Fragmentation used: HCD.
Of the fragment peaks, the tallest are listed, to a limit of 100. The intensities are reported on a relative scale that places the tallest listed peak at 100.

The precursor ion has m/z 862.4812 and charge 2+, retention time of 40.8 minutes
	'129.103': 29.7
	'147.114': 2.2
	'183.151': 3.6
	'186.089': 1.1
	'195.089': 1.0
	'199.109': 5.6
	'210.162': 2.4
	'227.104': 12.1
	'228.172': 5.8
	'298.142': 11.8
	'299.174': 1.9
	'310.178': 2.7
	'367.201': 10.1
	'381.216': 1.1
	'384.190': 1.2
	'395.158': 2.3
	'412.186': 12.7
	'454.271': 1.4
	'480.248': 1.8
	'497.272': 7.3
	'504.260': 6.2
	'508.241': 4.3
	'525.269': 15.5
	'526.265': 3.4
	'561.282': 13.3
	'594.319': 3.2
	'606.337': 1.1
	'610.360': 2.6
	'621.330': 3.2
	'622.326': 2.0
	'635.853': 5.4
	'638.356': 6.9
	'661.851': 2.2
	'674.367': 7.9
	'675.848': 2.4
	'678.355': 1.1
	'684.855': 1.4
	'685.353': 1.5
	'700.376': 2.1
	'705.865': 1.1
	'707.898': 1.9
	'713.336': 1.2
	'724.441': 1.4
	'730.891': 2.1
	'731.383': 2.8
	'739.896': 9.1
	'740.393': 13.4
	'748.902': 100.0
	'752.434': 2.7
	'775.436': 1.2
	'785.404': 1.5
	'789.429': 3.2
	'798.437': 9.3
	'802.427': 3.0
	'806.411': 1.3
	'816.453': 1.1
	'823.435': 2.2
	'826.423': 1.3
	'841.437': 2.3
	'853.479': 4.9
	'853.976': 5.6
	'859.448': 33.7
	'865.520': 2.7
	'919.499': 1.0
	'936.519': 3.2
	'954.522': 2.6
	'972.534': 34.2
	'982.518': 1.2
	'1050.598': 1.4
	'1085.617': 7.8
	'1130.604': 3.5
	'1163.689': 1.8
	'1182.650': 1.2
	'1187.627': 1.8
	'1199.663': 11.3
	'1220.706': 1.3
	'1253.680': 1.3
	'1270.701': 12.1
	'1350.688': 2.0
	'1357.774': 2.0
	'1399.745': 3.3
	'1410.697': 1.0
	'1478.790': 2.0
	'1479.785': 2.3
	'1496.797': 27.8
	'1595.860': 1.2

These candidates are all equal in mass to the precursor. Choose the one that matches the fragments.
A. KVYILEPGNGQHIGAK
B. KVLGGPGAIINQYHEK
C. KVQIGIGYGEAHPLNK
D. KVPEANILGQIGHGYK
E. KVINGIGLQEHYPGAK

Option D. Matches among the b and y ions: 8 for A, 7 for B, 10 for C, 29 for D and 7 for E.

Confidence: 0.99
Assigned peaks: {"y1": 147.114, "y2": 310.178, "y3": 367.201, "y4": 504.260, "y5": 561.282, "y6": 674.367, "y7": 802.427, "y8": 859.448, "y9": 972.534, "y10": 1085.617, "y11": 1199.663, "y12": 1270.701, "y12^2": 635.853, "y13": 1399.745, "y13^2": 700.376, "y14": 1496.797, "y14^2": 748.902, "y15": 1595.860, "y15^2": 798.437, "b2": 228.172, "b4": 454.271, "b7": 752.434, "b8": 865.520, "b10": 1050.598, "b11": 1163.689, "b12": 1220.706, "b13": 1357.774, "b14^2": 707.898, "b15^2": 789.429, "y1-H2O": 129.103, "y7-NH3": 785.404, "y12-NH3": 1253.680, "y14-H2O": 1478.790, "y14-H2O^2": 739.896, "y14-NH3^2": 740.393, "b2-H2O": 210.162, "b6-NH3": 622.326, "a7": 724.441, "parent-H2O^2": 853.479, "parent-NH3^2": 853.976, "internal AN": 186.089, "internal GH": 195.089, "internal PE-CO": 199.109, "internal PE": 227.104, "internal PEA": 298.142, "internal ANI": 299.174, "internal PEAN": 412.186, "internal PEANI": 525.269, "internal PEANIL": 638.356, "y14-H2O isotope": 1479.785}